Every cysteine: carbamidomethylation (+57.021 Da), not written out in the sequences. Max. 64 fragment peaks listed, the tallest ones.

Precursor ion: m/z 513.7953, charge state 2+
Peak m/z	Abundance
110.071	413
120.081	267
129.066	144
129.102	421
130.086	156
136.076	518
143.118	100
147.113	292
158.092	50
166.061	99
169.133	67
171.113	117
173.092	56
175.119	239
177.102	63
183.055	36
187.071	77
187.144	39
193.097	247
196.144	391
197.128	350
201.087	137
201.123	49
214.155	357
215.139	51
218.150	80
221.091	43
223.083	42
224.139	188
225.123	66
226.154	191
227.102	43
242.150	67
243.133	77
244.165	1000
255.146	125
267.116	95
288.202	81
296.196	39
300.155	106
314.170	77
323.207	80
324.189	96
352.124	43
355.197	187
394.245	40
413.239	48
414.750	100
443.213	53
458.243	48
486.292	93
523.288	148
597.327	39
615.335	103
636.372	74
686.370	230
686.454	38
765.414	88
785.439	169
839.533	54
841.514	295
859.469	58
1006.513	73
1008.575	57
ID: QIVAELEPK (confident, 99%)
Elemental formula: C46H79N11O15
Calculated monoisotopic mass: 1025.5757 Da
Precursor mass error: +0.3 ppm
Share of listed intensity explained: 47%
Backbone bonds with an ion: 6 of 8
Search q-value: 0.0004
Identified fragments: 129.102 (y1-H2O), 130.086 (y1-NH3), 147.113 (y1), 214.155 (a2), 224.139 (b2-H2O), 225.123 (b2-NH3), 226.154 (y2-H2O), 242.150 (b2), 244.165 (y2), 300.155 (VAE internal), 314.170 (AEL internal), 323.207 (b3-H2O), 324.189 (b3-NH3), 355.197 (y3-H2O), 394.245 (b4-H2O), 413.239 (IVAE internal), 443.213 (AELE internal), 486.292 (y4), 523.288 (b5-H2O), 597.327 (y5-H2O), 615.335 (y5), 636.372 (b6-H2O), 686.370 (y6), 765.414 (b7-H2O), 785.439 (y7)

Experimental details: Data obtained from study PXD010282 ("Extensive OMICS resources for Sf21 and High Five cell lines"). Organisms in this study: Spodoptera frugiperda and Trichoplusia ni. The sample: strain: Sf21; material: cells; extract: tryptic peptides, high pH reversed-phase prefractionated; method: MaxQuant Andromeda peak list, HCD FTMS. Proteolysis was carried out with trypsin. Note that fragments of known charge are reported as if singly charged.